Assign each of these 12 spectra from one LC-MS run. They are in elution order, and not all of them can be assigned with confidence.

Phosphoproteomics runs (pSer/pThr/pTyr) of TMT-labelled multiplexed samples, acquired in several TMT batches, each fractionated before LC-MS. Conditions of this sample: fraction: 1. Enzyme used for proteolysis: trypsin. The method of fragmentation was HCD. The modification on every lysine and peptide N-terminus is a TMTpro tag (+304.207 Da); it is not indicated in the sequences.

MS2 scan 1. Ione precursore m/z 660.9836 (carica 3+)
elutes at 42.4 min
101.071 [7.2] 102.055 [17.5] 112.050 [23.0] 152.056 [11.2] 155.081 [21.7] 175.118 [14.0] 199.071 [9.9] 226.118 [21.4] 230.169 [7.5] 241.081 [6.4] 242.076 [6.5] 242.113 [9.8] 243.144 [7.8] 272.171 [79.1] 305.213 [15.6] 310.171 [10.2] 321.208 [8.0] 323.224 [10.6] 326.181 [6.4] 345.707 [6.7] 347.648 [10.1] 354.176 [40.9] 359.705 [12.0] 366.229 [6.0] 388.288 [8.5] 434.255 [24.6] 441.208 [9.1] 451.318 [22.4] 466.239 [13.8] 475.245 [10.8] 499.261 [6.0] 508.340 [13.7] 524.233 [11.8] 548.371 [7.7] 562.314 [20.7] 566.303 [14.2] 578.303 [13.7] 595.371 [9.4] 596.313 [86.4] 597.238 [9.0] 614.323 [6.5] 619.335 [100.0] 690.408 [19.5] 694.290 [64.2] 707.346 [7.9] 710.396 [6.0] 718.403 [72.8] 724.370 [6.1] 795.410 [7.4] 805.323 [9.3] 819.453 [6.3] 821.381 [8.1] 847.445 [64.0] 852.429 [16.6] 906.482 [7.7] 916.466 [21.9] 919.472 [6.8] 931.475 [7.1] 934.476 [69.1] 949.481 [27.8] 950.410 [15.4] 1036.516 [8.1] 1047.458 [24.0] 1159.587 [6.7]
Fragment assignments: {"b(3)": 619.335, "y(6)-H3PO4": 596.313, "y(2)": 272.171, "b(4)": 718.403, "b(6)": 934.476, "y(6)": 694.290, "b(5)": 847.445, "int. PGAQ": 354.176, "y(10)-H3PO4": 949.481, "b(1)": 434.255, "y(10)": 1047.458, "b(6)-H2O": 916.466, "int. PG": 155.081, "int. QP": 226.118, "b(2)": 562.314, "a(4)": 690.408, "imm(E)": 102.055, "y(9)-H3PO4": 852.429, "cleaved tag": 305.213, "y(9)": 950.410, "y(1)": 175.118, "y(10)^2": 524.233, "y(10)-H3PO4^2": 475.245, "y(6)^2": 347.648, "int. SPG": 242.113, "y(7)-NH3": 805.323, "y(5)": 597.238, "y(11)-H3PO4": 1036.516, "a(6)": 906.482, "y(8)-H3PO4": 795.410, "imm(Q)": 101.071, "b(9)": 1159.587, "a(5)": 819.453, "y(7)-H3PO4": 724.370, "y(5)-H3PO4": 499.261}
Possible peptides: {"EQGVESPGAQPASS[Phospho]PR": "90%", "EQGVESPGAQPAS[Phospho]SPR": "5%"}
The fragments leave the site open.
PTMs: phosphorylation on S14
Calculated monoisotopic mass: 1979.9274 Da
Backbone bonds with an ion: 12 of 15

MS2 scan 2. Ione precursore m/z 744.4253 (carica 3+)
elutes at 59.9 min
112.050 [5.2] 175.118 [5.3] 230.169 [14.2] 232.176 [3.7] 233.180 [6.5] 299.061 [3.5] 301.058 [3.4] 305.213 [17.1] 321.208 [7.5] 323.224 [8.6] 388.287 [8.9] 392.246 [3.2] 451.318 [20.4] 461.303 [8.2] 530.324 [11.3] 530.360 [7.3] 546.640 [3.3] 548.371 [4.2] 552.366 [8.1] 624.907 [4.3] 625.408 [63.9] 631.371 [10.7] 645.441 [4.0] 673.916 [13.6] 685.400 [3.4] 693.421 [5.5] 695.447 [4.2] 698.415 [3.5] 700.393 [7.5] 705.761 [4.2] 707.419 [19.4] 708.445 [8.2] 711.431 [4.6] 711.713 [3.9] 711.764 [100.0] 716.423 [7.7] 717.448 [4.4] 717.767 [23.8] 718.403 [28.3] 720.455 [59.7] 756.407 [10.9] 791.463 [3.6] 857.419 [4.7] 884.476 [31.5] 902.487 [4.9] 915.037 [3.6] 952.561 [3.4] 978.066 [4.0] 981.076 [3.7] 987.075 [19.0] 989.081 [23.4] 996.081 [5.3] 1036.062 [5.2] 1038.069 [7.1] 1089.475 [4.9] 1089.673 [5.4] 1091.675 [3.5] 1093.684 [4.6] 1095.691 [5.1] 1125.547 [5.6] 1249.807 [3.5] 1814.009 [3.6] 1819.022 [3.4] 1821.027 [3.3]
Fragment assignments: {"prec-H3PO4^3": 711.764, "y(6)^2": 625.408, "y(4)": 720.455, "b(6)-H3PO4": 884.476, "b(4)": 718.403, "y(1)": 451.318, "b(8)-H3PO4^2": 707.419, "cleaved tag": 305.213, "b(2)": 530.324, "b(8)^2": 756.407, "b(3)": 631.371, "y(8)-H3PO4^2": 708.445, "y(2)": 552.366, "b(4)-H2O": 700.393, "int. PK": 530.360, "b(10)-H3PO4^2": 791.463, "y(6)": 1249.807}
Possible peptides: {"PQTSPS[Phospho]PKPATK": "98%"}
PTMs: phosphorylation on S6
Calculated monoisotopic mass: 2230.2544 Da
Backbone bonds with an ion: 7 of 11

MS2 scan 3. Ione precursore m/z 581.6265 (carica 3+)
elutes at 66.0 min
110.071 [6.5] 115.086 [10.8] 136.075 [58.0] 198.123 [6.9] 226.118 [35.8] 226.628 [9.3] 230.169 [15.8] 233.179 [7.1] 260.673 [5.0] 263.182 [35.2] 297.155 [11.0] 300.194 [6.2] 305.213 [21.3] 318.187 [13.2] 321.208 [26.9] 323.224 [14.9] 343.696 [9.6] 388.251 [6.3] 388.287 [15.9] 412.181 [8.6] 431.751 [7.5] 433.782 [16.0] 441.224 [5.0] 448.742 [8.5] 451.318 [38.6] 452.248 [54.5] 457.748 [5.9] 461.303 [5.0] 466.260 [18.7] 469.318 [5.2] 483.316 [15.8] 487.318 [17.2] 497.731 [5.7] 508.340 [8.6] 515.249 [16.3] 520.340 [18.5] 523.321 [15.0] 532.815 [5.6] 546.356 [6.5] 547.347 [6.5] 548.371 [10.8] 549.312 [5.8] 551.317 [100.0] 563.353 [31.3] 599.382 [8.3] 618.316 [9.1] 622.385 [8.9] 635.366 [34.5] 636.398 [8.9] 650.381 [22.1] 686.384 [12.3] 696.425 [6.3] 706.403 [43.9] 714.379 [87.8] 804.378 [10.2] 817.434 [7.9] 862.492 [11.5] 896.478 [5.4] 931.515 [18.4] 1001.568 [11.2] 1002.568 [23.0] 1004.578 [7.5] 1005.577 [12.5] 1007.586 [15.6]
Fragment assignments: {"b(2)": 551.317, "b(3)": 714.379, "imm(Y)": 136.075, "b(1)": 452.248, "y(4)-H3PO4": 706.403, "y(1)": 451.318, "int. PQ": 226.118, "y(3)-H3PO4": 635.366, "b(3)-CH4SO": 650.381, "cleaved tag": 305.213, "y(6)-H3PO4^2": 466.260, "y(2)-H3PO4": 520.340, "y(6)-H3PO4": 931.515, "b(2)-CH4SO": 487.318, "y(6)^2": 515.249, "a(2)": 523.321, "y(3)-H3PO4^2": 318.187, "a(3)": 686.384, "int. PQA": 297.155, "y(4)": 804.378, "y(2)": 618.316, "int. PQAD": 412.181, "int. PQ-CO": 198.123, "y(2)-H3PO4^2": 260.673}
Possible peptides: {"M[Oxidation]VYPQADS[Phospho]K": "99%"}
PTMs: oxidation on M1 and phosphorylation on S8
Calculated monoisotopic mass: 1741.8607 Da
Backbone bonds with an ion: 6 of 8

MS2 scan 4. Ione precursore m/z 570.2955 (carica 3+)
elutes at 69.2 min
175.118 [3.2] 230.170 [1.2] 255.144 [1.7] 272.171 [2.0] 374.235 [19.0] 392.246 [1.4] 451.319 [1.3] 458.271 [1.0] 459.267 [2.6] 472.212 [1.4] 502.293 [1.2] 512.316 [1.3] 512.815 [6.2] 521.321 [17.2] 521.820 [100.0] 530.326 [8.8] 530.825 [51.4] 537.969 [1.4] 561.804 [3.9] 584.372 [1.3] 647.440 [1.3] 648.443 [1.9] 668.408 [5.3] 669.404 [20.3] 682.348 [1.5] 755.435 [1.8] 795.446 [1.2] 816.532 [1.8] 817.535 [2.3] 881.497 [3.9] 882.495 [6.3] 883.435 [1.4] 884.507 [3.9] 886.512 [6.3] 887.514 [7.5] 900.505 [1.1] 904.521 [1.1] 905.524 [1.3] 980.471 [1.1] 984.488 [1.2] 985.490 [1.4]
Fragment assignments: {"y(1)": 175.118, "b(1)": 472.212, "y(8)": 883.435, "b(2)-H3PO4": 502.293}
Possible peptides: {"S[Phospho]QLLGSAHEVQR": "30%", "SQLLGS[Phospho]AHEVQR": "10%"}
The fragments leave the site open.

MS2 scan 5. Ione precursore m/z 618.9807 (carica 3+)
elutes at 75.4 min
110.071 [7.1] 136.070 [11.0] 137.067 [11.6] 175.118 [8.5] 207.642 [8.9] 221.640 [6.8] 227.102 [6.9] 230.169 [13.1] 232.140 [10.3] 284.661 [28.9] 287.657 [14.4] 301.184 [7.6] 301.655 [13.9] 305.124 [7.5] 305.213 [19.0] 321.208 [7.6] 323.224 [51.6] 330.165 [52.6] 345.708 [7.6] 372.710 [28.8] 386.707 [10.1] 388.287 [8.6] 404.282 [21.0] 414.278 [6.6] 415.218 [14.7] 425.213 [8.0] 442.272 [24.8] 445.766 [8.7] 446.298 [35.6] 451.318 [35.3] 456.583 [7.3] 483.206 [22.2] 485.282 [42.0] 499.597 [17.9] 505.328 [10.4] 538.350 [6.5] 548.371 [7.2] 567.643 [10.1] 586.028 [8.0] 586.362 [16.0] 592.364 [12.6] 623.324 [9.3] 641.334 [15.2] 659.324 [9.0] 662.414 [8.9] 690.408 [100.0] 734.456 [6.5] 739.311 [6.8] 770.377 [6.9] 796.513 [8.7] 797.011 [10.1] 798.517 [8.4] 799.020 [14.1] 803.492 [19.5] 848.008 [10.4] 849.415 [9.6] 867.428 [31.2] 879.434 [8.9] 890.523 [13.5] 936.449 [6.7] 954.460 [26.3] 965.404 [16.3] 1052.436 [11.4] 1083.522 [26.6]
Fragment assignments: {"b(4)": 690.408, "y(5)": 485.282, "y(9)-H3PO4": 867.428, "y(10)-H3PO4": 954.460, "y(9)^2": 483.206, "b(1)": 404.282, "b(5)": 803.492, "cleaved tag": 305.213, "y(9)": 965.404, "y(7)-H3PO4": 641.334, "b(6)": 890.523, "y(10)": 1052.436, "b(2)": 505.328, "y(2)": 232.140, "a(4)": 662.414, "y(1)": 175.118, "y(8)-H3PO4": 770.377, "y(7)": 739.311}
Possible peptides: {"VTNAISPESS[Phospho]PGVGR": "85%", "VTNAISPES[Phospho]SPGVGR": "15%"}
The fragments leave the site open.
PTMs: phosphorylation on S10
Calculated monoisotopic mass: 1853.9209 Da
Backbone bonds with an ion: 9 of 14

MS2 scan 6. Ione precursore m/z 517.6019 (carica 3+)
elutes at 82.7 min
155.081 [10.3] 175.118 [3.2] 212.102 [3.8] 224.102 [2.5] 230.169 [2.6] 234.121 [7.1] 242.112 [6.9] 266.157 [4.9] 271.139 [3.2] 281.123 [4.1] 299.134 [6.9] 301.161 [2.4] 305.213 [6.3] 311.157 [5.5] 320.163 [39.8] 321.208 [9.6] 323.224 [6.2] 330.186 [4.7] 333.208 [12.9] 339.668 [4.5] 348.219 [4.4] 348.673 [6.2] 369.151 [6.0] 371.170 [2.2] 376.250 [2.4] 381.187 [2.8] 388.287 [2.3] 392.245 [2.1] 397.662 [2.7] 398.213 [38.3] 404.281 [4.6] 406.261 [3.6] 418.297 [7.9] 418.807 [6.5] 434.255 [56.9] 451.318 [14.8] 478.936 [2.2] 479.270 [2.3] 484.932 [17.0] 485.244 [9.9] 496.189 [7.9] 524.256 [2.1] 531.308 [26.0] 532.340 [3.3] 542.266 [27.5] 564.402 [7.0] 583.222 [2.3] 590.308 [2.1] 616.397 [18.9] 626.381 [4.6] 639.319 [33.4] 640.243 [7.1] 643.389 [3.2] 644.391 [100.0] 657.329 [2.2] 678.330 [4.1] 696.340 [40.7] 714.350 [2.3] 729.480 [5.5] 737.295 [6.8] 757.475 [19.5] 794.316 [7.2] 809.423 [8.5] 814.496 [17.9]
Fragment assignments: {"b(3)": 644.391, "b(1)": 434.255, "y(8)-H3PO4": 696.340, "y(7)-H3PO4^2": 320.163, "y(4)-H3PO4": 398.213, "y(7)-H3PO4": 639.319, "y(6)-H3PO4": 542.266, "b(2)": 531.308, "b(4)": 757.475, "a(3)": 616.397, "b(5)": 814.496, "int. GP": 155.081, "y(5)-H3PO4": 485.244, "y(9)-H3PO4": 809.423, "y(4)": 496.189, "y(8)": 794.316, "y(6)": 640.243, "int. PGS": 242.112, "int. GPGS": 299.134, "y(7)": 737.295, "cleaved tag": 305.213, "y(8)-H3PO4^2": 348.673, "y(7)^2": 369.151, "a(4)": 729.480, "b(3)-H2O": 626.381, "int. GPG": 212.102, "a(1)": 406.261, "y(1)": 175.118, "y(8)^2": 397.662, "int. PGS-H2O": 224.102, "y(3)-H3PO4": 301.161, "y(5)": 583.222}
Possible peptides: {"EPLLGPGSPGS[Phospho]R": "95%"}
PTMs: phosphorylation on S11
Calculated monoisotopic mass: 1549.7826 Da
Backbone bonds with an ion: 9 of 11

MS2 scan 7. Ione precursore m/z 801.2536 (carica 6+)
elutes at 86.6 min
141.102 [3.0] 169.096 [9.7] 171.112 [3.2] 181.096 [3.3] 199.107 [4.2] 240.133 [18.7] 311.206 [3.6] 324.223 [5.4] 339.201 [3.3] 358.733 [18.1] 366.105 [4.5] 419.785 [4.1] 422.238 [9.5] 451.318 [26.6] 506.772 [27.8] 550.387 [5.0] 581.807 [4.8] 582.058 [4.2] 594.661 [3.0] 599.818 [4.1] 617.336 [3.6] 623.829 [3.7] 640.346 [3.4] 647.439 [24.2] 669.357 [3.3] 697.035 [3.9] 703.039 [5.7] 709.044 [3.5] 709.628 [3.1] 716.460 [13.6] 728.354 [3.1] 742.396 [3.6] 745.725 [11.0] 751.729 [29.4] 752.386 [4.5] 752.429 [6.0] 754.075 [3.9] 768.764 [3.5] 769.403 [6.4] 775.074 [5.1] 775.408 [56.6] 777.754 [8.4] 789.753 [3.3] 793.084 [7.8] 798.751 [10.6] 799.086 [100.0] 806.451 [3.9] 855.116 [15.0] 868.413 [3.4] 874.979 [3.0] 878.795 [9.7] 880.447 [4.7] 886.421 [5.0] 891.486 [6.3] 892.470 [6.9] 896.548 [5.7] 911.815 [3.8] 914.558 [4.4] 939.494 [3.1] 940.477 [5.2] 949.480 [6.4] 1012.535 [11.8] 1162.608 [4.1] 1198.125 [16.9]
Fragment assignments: {"b(18)^3": 799.086, "b(17)^3": 775.408, "b(16)^3": 751.729, "y(6)^2": 506.772, "y(1)": 451.318, "y(3)": 647.439, "int. AAP": 240.133, "y(4)-H3PO4^2": 358.733, "b(18)^2": 1198.125, "b(20)^3": 855.116, "y(4)-H3PO4": 716.460, "y(6)": 1012.535, "b(21)^3": 878.795, "int. AP": 169.096, "y(15)^2": 949.480, "y(3)^2": 324.223, "y(15)-H2O^2": 940.477, "y(2)": 550.387, "int. PTS[Phospho]": 366.105, "y(6)-H3PO4": 914.558, "int. PT": 199.107, "b(2)^2": 419.785, "b(17)^2": 1162.608, "b(10)^2": 806.451, "b(22)^3": 911.815, "b(12)^3": 617.336, "b(15)^3": 709.044, "int. PAAV": 339.201, "int. PT-H2O": 181.096, "int. AV": 171.112, "b(11)^2": 874.979, "int. AP-CO": 141.102}
Possible peptides: {"TKPM[Oxidation]ASVSNAHTSSTQAAPAAVTAPTLSSNQGTPTS[Phospho]PVK": "90%"}
PTMs: oxidation on M4 and phosphorylation on S36
Calculated monoisotopic mass: 4801.4779 Da
Backbone bonds with an ion: 16 of 38

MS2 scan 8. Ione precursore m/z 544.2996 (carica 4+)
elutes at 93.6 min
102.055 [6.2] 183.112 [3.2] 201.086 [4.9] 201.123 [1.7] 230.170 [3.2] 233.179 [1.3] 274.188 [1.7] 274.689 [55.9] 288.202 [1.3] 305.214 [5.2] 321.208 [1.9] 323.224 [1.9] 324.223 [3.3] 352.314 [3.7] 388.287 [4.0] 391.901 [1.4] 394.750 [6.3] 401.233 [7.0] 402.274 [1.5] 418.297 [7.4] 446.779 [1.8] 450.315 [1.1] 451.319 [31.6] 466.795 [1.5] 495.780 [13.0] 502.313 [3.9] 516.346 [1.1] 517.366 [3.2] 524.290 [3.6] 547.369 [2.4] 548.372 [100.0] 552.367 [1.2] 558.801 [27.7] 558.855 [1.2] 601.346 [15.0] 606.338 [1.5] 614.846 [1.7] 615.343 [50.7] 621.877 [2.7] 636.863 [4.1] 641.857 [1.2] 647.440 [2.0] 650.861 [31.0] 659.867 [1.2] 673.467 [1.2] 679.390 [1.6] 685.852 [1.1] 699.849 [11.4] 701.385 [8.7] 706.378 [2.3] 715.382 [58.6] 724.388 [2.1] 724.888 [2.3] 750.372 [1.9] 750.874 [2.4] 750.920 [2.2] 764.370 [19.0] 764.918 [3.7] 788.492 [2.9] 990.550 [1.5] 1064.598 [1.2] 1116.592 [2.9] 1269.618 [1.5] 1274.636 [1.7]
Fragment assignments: {"y(2)": 548.372, "b(11)-H3PO4^2": 715.382, "y(2)^2": 274.689, "b(9)-H3PO4^2": 615.343, "y(1)": 451.319, "b(10)-H3PO4^2": 650.861, "b(8)-H3PO4^2": 558.801, "b(11)^2": 764.370, "y(9)-H3PO4^2": 601.346, "b(6)^2": 495.780, "b(10)^2": 699.849, "b(4)^2": 394.750, "imm(E)": 102.055, "cleaved tag": 305.214, "int. AE": 201.086, "b(12)-H3PO4^2": 764.918, "b(7)^2": 524.290, "y(3)^2": 324.223, "b(4)": 788.492, "b(8)-H3PO4": 1116.592, "y(3)": 647.440, "b(6)": 990.550, "b(3)": 673.467}
Possible peptides: {"RLVDSDGS[Phospho]LAEVPK": "98%"}
PTMs: phosphorylation on S8
Calculated monoisotopic mass: 2173.1641 Da
Backbone bonds with an ion: 8 of 13

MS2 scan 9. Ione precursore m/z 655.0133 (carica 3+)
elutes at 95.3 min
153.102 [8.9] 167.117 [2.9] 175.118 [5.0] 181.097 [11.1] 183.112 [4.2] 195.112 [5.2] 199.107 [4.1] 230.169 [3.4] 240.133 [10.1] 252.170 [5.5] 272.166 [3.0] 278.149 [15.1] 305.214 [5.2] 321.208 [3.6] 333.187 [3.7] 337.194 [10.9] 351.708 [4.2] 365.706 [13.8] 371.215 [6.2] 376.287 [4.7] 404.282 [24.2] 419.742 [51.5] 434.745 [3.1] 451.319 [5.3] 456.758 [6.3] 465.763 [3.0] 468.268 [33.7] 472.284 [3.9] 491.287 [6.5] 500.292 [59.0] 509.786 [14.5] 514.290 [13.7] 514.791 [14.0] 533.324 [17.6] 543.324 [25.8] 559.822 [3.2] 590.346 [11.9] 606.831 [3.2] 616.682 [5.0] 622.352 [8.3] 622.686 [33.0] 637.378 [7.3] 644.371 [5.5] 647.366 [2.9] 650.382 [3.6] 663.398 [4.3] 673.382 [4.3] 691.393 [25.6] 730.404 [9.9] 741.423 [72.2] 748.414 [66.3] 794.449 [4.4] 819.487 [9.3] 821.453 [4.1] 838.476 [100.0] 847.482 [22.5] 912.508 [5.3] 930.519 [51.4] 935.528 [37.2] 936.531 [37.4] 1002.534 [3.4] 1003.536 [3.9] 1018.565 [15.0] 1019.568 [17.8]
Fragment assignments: {"y(8)": 838.476, "y(7)": 741.423, "y(8)^2": 419.742, "b(7)-H3PO4": 930.519, "y(9) M+1": 936.531, "y(9)": 935.528, "y(9)^2": 468.268, "y(5)": 543.324, "b(1)": 404.282, "y(10)-H2O M+1": 1019.568, "b(2)": 533.324, "y(10)-H2O": 1018.565, "y(10)-H2O^2": 509.786, "b(3)": 590.346, "int. TP-H2O": 181.097, "b(5)-H3PO4": 730.404, "prec-H3PO4^3": 622.352, "y(7)^2": 371.215, "y(6)": 644.371, "cleaved tag": 305.214, "int. PP": 195.112, "y(1)": 175.118, "a(1)": 376.287, "b(4)-H3PO4": 673.382, "y(8)-NH3": 821.453, "int. TP": 199.107, "y(3)": 333.187, "y(5)^2": 272.166, "int. PP-CO": 167.117}
Possible peptides: {"VQ[Deamidated]GT[Phospho]GVTPPPTPLGTR": "75%"}

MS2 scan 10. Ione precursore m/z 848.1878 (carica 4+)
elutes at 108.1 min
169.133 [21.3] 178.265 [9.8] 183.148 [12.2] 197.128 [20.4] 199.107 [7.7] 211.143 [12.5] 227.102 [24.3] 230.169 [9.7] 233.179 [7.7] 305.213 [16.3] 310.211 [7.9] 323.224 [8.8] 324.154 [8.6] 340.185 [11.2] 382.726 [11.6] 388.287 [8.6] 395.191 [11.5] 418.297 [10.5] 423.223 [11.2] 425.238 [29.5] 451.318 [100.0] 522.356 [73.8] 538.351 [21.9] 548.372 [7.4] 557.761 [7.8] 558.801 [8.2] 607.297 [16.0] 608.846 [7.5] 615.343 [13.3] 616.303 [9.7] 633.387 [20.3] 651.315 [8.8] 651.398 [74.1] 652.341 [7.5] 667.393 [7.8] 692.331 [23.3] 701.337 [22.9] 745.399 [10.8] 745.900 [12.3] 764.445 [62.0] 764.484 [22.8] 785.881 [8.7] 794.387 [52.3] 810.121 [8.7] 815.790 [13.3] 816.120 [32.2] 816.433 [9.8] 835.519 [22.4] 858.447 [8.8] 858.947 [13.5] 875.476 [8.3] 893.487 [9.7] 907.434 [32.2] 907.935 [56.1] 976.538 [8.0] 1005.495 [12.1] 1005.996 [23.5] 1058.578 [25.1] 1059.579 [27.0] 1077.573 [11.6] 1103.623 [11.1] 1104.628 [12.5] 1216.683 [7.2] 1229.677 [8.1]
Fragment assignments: {"y(1)": 451.318, "y(3)": 651.398, "y(2)": 522.356, "b(14)^2 M+1": 907.935, "b(12)^2": 794.387, "b(14)^2": 907.434, "int. PVID": 425.238, "b(16)^2 M+1": 1005.996, "b(10)-H2O^2": 701.337, "y(4)": 764.484, "y(5)": 835.519, "y(3)-H2O": 633.387, "cleaved tag": 305.213, "b(14)-H3PO4^2 M+1": 858.947, "b(12)-H3PO4^2 M+1": 745.900, "b(16)^2": 1005.495, "int. PAPE": 395.191, "int. PEPV": 423.223, "b(12)-H3PO4^2": 745.399, "b(14)-H3PO4^2": 858.447, "int. PEP": 324.154, "int. PVI": 310.211}
Possible peptides: {"RSSTSQTVST[Phospho]PAPEPVIDSTEAIEAK": "30%", "RSSTSQT[Phospho]VSTPAPEPVIDSTEAIEAK": "15%", "RSSTS[Phospho]QTVSTPAPEPVIDSTEAIEAK": "15%", "RSSTSQTVS[Phospho]TPAPEPVIDSTEAIEAK": "10%"}
The fragments leave the site open.

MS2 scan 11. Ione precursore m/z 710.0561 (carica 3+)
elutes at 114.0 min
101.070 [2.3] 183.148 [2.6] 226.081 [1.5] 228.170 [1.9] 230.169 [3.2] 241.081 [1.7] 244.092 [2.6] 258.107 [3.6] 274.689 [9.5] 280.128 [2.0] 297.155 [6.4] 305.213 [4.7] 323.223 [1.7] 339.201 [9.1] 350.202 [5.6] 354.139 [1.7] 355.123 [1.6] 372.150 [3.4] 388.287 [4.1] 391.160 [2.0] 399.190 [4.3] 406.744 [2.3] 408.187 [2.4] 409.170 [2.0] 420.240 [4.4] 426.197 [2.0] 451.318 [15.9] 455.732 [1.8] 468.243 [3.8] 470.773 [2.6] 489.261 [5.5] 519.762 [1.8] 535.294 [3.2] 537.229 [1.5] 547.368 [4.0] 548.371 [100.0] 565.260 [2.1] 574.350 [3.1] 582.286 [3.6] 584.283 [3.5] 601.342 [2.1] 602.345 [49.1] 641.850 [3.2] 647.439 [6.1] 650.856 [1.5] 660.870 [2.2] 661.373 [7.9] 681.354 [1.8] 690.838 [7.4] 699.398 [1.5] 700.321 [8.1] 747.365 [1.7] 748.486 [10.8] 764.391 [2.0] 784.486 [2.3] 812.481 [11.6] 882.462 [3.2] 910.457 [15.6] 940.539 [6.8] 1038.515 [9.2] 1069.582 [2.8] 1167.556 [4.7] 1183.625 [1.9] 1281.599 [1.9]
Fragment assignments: {"y(2)": 548.371, "b(3)-H3PO4": 602.345, "y(1)": 451.318, "b(5)": 910.457, "b(5)-H3PO4": 812.481, "y(4)": 748.486, "y(2)^2": 274.689, "b(6)": 1038.515, "int. PLQ": 339.201, "b(3)": 700.321, "b(6)-H3PO4": 940.539, "y(3)": 647.439, "b(2)-H3PO4": 489.261, "b(7)": 1167.556, "cleaved tag": 305.213, "b(1)": 420.240, "int. PLQE": 468.243, "int. PLQEN": 582.286, "int. QE": 258.107, "int. QEN": 372.150, "a(5)": 882.462, "b(7)-H3PO4": 1069.582, "int. EN": 244.092, "imm(Q)": 101.070, "y(8)-NH3^2": 601.342, "b(8)": 1281.599, "b(8)-H3PO4": 1183.625, "int. PLQENV": 681.354, "int. QEN-H2O": 354.139, "int. EN-H2O": 226.081, "b(4)-H3PO4": 699.398}
Possible peptides: {"DS[Phospho]LPLQENVTVPK": "99%"}
PTMs: phosphorylation on S2
Calculated monoisotopic mass: 2127.1474 Da
Backbone bonds with an ion: 10 of 12

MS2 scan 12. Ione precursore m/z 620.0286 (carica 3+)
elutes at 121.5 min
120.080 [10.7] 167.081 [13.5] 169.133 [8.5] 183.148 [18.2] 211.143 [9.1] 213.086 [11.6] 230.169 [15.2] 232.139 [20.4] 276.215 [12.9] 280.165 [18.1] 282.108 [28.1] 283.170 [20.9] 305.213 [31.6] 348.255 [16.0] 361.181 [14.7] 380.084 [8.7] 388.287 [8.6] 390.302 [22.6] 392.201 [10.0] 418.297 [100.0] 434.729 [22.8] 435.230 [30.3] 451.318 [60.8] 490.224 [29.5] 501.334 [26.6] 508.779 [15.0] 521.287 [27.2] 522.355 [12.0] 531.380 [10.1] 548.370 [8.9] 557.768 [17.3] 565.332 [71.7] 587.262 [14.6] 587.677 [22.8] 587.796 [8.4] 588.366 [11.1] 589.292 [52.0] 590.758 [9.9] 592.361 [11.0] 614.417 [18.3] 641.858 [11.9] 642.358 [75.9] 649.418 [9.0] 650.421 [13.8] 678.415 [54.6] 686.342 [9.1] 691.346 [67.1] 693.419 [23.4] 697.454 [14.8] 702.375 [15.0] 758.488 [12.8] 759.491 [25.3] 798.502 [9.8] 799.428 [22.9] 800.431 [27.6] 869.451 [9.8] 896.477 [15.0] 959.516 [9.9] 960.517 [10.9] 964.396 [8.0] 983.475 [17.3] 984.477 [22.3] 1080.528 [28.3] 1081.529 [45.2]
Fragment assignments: {"b(1)": 418.297, "y(1)": 451.318, "cleaved tag": 305.213, "y(4)": 693.419, "a(1)": 390.302, "b(5)": 896.477, "y(2)": 522.355, "b(3)-H3PO4": 588.366, "b(5)-H3PO4": 798.502, "b(3)": 686.342}
Possible peptides: {"LST[Phospho]PLVAVGNAK": "75%", "LS[Phospho]TPLVAVGNAK": "20%"}
The fragments leave the site open.